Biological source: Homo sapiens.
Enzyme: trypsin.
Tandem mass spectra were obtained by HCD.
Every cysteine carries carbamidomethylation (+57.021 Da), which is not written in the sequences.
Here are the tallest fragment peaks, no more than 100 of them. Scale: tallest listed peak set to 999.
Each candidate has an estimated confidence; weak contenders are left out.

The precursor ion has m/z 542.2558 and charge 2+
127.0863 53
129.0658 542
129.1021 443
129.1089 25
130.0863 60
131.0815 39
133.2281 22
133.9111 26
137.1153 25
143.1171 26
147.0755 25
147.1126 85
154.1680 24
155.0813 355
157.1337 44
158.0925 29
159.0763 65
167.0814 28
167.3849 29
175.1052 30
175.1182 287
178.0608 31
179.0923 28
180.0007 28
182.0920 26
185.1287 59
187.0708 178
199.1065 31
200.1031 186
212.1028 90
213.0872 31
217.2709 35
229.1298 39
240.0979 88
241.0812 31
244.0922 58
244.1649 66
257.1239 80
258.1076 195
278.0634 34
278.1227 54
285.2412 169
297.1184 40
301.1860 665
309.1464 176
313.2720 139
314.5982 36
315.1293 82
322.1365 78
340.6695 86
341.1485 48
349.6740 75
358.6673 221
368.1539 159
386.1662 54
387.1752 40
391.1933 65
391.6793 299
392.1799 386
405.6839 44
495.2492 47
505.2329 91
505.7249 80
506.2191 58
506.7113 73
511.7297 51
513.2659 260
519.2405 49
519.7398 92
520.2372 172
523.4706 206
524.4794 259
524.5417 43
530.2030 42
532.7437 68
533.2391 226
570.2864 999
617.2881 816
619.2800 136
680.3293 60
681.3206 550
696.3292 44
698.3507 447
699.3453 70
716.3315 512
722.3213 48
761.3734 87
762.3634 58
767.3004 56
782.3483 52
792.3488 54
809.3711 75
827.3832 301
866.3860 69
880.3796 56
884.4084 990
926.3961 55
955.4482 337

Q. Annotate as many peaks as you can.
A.
* 147.1126 = y1+
* 244.1649 = y2+
* 301.1860 = y3+
* 513.2659 = y5+
* 570.2864 = y6+
* 698.3507 = y7+
* 349.6740 = y7++
* 827.3832 = y8+
* 884.4084 = y9+
* 955.4482 = y10+
* 129.0658 = b2+
* 200.1031 = b3+
* 257.1239 = b4+
* 386.1662 = b5+
* 129.1021 = y1-H2O+
* 130.0863 = y1-NH3+
* 680.3293 = y7-H2O+
* 681.3206 = y7-NH3+
* 340.6695 = y7-H2O++
* 809.3711 = y8-H2O+
* 405.6839 = y8-NH3++
* 505.2329 = y11-NH3++
* 182.0920 = b3-H2O+
* 368.1539 = b5-H2O+
* 229.1298 = a4+
* 127.0863 = internal-GP-CO
* 155.0813 = internal-GP
* 159.0763 = internal-GE-CO
* 187.0708 = internal-GE
* 213.0872 = internal-PD
* 240.0979 = internal-EQ-H2O
* 258.1076 = internal-EQ
* 297.1184 = internal-GEQ-H2O
* 315.1293 = internal-GEQ

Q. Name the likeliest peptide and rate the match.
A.
#1 GAAGEQGPDGPK 0.99

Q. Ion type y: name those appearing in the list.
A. y1, y2, y3, y5, y6, y7, y8, y9 and y10.

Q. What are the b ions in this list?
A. b2, b3, b4 and b5.